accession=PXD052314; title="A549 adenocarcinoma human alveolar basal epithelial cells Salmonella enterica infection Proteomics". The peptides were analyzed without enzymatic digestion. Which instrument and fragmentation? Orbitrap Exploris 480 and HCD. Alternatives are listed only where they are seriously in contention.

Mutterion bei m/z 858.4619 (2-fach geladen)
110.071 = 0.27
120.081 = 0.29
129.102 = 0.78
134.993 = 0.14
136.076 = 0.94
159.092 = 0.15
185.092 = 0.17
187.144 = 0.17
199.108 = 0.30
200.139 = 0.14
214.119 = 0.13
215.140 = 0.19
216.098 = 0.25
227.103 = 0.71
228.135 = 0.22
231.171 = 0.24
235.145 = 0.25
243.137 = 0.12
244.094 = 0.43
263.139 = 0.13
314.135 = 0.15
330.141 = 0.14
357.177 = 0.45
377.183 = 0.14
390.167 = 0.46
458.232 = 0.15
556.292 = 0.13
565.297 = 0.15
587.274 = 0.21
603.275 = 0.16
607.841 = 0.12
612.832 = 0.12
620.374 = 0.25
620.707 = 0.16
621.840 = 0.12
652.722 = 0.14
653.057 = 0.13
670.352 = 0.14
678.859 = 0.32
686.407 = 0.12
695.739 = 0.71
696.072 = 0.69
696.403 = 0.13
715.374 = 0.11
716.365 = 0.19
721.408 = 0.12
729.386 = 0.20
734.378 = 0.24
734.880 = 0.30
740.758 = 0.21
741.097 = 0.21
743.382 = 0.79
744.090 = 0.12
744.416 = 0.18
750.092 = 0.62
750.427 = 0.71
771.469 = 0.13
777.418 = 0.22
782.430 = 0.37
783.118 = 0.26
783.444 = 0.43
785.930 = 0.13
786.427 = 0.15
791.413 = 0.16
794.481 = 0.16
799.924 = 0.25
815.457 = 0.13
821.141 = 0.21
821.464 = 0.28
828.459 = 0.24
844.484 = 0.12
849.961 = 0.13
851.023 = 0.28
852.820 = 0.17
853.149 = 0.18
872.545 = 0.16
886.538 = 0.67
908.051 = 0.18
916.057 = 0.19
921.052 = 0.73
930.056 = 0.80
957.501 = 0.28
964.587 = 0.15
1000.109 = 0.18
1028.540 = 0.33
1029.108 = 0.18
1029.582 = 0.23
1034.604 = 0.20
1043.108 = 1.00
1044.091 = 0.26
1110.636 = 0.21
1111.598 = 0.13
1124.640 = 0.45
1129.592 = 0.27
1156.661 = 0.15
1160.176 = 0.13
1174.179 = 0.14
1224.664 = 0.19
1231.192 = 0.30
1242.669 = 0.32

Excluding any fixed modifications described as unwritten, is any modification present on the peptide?
No reportable modification.

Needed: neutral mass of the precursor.
The value is 1714.909 Da, the product of (m/z − 1.00728) and 2.

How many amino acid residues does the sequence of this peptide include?
Number of residues: 16.

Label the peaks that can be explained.
231.171 y2 +LV | 216.098 b3 +SGA | 330.141 b4 +N | 458.232 b5 +K | 587.274 b6 +E | 715.374 b7 +K | 828.459 b8 +L | 957.501 b9 +E | 1028.540 b10 +A | 1129.592 b11 +T | 565.297 b11 2+ | 1242.669 b12 +I | 621.840 b12 2+ | 678.859 b13 2+ +N | 743.382 b14 2+ +E | 799.924 b15 2+ +L | 556.292 b11-H2O 2+ | 1224.664 b12-H2O | 612.832 b12-H2O 2+ | 670.352 b13-NH3 2+ | 734.378 b14-H2O 2+ | 791.413 b15-NH3 2+ | 357.177 int. INE | 734.880 b14-H2O 2+ isotope

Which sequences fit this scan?
SGANKEKLEATINELV - 99%

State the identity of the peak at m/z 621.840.
Identity of m/z 621.840: b12 2+ - the first 12 residues (SGANKEKLEATI), charge 2+.

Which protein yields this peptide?
Thioredoxin (TXN, P10599, Homo sapiens), residues 90 to 105.